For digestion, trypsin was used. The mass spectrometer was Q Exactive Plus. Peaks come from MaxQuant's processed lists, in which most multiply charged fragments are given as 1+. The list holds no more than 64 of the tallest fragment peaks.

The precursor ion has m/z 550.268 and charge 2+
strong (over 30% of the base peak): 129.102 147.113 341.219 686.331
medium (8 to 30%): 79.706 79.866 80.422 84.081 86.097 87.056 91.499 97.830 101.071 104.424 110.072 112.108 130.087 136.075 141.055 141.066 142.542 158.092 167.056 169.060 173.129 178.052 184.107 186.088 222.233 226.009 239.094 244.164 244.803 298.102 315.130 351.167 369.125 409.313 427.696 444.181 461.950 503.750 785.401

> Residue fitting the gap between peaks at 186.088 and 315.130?
The peaks are 129.042 apart, matching glutamate (E) with residue mass 129.043.

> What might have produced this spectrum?
ANEVTEDPPK
Reliability: 0.99
Lower-ranked matches: none in contention

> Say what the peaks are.
147.113 y1, 244.164 y2, 341.219 y3, 686.331 y6, 785.401 y7, 186.088 b2, 315.130 b3, 129.102 y1-H2O, 130.087 y1-NH3, 169.060 b2-NH3, 298.102 b3-NH3, 158.092 a2, 84.081 imm(K-NH3), 87.056 imm(N)